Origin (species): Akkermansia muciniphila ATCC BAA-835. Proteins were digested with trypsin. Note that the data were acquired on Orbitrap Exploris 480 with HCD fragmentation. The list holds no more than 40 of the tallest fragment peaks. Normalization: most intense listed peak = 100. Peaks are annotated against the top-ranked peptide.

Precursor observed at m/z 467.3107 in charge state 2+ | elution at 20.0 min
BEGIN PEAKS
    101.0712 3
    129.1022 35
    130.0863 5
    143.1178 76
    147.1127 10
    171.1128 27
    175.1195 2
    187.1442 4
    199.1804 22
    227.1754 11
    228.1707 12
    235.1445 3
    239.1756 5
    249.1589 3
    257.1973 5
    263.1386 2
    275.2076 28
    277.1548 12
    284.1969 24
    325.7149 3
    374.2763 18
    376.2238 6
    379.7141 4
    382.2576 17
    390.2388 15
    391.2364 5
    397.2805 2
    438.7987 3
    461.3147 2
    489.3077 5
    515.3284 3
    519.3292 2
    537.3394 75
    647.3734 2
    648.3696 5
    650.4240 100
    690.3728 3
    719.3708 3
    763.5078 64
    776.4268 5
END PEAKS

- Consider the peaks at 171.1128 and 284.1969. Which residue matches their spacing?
  Observed difference: 113.0841. Matching residue: leucine or isoleucine (L/I). Residue mass: 113.0841.

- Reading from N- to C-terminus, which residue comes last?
  That is lysine (K).

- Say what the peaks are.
  m/z 147.1127: y1
m/z 275.2076: y2
m/z 374.2763: y3
m/z 537.3394: y4
m/z 650.4240: y5
m/z 325.7149: y5++
m/z 763.5078: y6
m/z 382.2576: y6++
m/z 438.7987: y7++
m/z 171.1128: b2
m/z 284.1969: b3
m/z 397.2805: b4
m/z 129.1022: y1-H2O
m/z 130.0863: y1-NH3
m/z 257.1973: y2-H2O
m/z 519.3292: y4-H2O
m/z 143.1178: a2
m/z 199.1804: internal LI-CO
m/z 227.1754: internal LI
m/z 228.1707: internal VK
m/z 235.1445: internal YV-CO
m/z 249.1589: internal IY-CO
m/z 263.1386: internal YV
m/z 277.1548: internal IY
m/z 376.2238: internal IYV
m/z 390.2388: internal IIY
m/z 391.2364: internal YVK
m/z 489.3077: internal IIYV

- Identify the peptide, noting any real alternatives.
  GLIIYVKK (almost certain, 99%)

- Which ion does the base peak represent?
  The peak at m/z 650.4240 belongs to y5, i.e. the last 5 residues (IYVKK), charge 1+.

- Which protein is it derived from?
  Phosphoglucomutase/phosphomannomutase alpha/beta/alpha domain I (Amuc_0155, B2ULV5), residues 119 to 126.